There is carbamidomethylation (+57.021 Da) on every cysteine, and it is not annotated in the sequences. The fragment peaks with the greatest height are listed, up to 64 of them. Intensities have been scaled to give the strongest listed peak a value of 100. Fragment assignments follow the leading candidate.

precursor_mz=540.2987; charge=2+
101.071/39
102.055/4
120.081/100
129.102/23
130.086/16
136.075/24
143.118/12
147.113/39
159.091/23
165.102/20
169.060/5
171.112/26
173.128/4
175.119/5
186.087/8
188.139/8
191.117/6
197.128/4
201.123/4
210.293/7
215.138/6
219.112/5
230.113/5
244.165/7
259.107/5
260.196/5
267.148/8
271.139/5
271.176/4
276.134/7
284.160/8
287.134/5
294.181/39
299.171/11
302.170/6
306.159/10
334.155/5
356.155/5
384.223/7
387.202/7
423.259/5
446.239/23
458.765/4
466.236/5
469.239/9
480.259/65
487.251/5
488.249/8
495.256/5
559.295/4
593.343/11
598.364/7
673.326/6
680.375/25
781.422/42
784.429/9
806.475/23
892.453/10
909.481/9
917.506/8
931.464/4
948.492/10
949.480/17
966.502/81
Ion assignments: 147.113 [y(1)], 294.181 [y(2)], 480.259 [y(3)], 593.343 [y(4)], 680.375 [y(5)], 781.422 [y(6)], 909.481 [y(7)], 966.502 [y(8)], 171.112 [b(2)], 299.171 [b(3)], 487.251 [b(5)], 129.102 [y(1)-H2O], 130.086 [y(1)-NH3], 892.453 [y(7)-NH3], 446.239 [y(7)-H2O^2+], 948.492 [y(8)-H2O], 949.480 [y(8)-NH3], 469.239 [b(5)-H2O], 143.118 [a(2)], 271.176 [a(3)], 173.128 [internal-SI-CO], 186.087 [internal-GQ], 201.123 [internal-SI], 230.113 [internal-QT], 284.160 [internal-TSI-H2O], 287.134 [internal-GQT], 302.170 [internal-TSI], 306.159 [internal-WF-CO], 334.155 [internal-WF], 387.202 [internal-SIW], 488.249 [internal-TSIW], 101.071 [Q immonium], 120.081 [F immonium], 159.091 [W immonium]
Assignment: IGQTSIWFK (high)
Modified residues: none
Chemical formula: C52H78N12O13
Theoretical neutral mass: 1078.5811 Da
Intensity explained: 76%
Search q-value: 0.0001
Order not shown by the fragments: none

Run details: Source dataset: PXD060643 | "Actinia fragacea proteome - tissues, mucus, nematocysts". This one is from Actinia fragacea. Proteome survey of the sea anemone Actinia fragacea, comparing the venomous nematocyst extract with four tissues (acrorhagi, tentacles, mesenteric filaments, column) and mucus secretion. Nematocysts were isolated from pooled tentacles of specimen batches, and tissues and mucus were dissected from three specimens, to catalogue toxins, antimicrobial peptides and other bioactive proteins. Sample details: material: nematocysts; extract: SDT buffer protein extract, trypsin digest. Digestion protease: trypsin. The peptides were measured on Q Exactive HF.